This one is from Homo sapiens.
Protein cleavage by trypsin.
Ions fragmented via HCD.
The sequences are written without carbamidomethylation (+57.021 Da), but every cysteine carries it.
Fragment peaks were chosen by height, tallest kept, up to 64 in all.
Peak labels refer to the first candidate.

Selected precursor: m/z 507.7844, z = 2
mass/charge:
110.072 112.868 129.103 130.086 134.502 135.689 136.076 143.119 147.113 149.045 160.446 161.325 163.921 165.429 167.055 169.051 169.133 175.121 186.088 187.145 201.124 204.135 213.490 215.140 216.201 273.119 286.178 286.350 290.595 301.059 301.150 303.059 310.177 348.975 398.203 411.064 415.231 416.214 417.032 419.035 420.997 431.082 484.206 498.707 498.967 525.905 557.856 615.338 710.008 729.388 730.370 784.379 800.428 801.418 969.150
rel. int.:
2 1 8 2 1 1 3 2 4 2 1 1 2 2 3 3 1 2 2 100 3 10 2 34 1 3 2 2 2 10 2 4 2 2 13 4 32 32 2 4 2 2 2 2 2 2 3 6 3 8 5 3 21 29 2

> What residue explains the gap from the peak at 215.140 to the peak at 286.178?
The distance between the peaks is 71.038, which fits the residue mass of alanine (A), 71.037.

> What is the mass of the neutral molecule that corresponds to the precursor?
It comes to 1013.554 Da, via (m/z − 1.00728) × 2.

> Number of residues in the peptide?
A total of 10 residues.

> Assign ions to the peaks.
y1-H2O (129.103), y1-NH3 (130.086), y1 (147.113), AN internal (186.088), a2 (187.145), SL internal (201.124), y2 (204.135), b2 (215.140), ANS internal (273.119), b3 (286.178), y3-NH3 (301.150), y4-NH3 (398.203), y4 (415.231), y7 (729.388), y8 (800.428)

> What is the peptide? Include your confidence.
TLANSLPNGK
Probability: 99%

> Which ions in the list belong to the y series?
y1, y2, y4, y7 and y8.